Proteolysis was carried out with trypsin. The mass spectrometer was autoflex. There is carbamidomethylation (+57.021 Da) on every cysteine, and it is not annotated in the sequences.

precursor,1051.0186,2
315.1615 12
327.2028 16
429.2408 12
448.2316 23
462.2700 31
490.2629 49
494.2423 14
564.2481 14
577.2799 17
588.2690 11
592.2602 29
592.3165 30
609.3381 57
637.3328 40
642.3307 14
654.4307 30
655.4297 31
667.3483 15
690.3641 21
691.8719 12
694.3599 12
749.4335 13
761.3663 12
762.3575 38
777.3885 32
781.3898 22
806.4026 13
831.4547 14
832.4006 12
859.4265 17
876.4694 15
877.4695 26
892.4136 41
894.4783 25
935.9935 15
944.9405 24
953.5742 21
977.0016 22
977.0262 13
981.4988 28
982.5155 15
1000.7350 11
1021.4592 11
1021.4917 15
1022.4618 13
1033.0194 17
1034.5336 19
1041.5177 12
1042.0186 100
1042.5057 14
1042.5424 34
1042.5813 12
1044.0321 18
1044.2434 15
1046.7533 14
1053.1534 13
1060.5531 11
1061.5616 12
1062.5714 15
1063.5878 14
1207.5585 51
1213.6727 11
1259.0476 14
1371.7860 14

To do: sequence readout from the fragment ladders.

Neutral precursor mass: 2100.023 Da, from m/z 1051.0186 at charge 2+.

y ions in order from the C-terminus, measured from water plus a proton (19.018):
y? 448.2316: +429.2138 = residues left unassigned
y? 577.2799: +129.0483 = E
y? 690.3641: +113.0842 = L/I
y? 777.3885: +87.0244 = S
y? 892.4136: +115.0251 = D
y? 1021.4592: +129.0456 = E
y? 1207.5585: +186.0993 = a gap that could be W, or S + V
Last y -> MH+ (whole peptide): 893.47 = residues left unassigned

Beginning at a proton (1.007), read the b ions from the N-terminus:
b? 327.2028: +326.1955 = residues left unassigned
b? 490.2629: +163.0601 = Y
b? 637.3328: +147.0699 = F
b? 694.3599: +57.0271 = G
b? 781.3898: +87.0299 = S
b? 894.4783: +113.0885 = L/I
b? 981.4988: +87.0205 = S

b 981.4988 plus y 1021.4592 differs from the neutral mass plus two protons by 99.08 = V

Putting the steps together: [gap 326.1955]YFGSLSVEDSLE[gap 429.2138]. This is not a full sequence. L = Leu or Ile.

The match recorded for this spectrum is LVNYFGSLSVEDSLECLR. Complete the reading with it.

- LVN: calculated 326.195, observed 326.1955
- C(cam)LR: calculated 429.216, observed 429.2138
Calculated mass 2100.020 Da; observed 2100.023 Da.

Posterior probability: 0.99
Marked peaks:
b3	327.2028
y3	448.2316
a4	462.2700
b4	490.2629
y4	577.2799
a5	609.3381
b5	637.3328
y5	690.3641
b6	694.3599
y6	777.3885
b7	781.3898
y14++	806.4026
b8-H2O	876.4694
y7	892.4136
b8	894.4783
y16++	944.9405
b9	981.4988
y8	1021.4592
y8 13C	1022.4618
parent-H2O++	1042.0186
parent-NH3++	1042.5057
b10-H2O	1062.5714
y10	1207.5585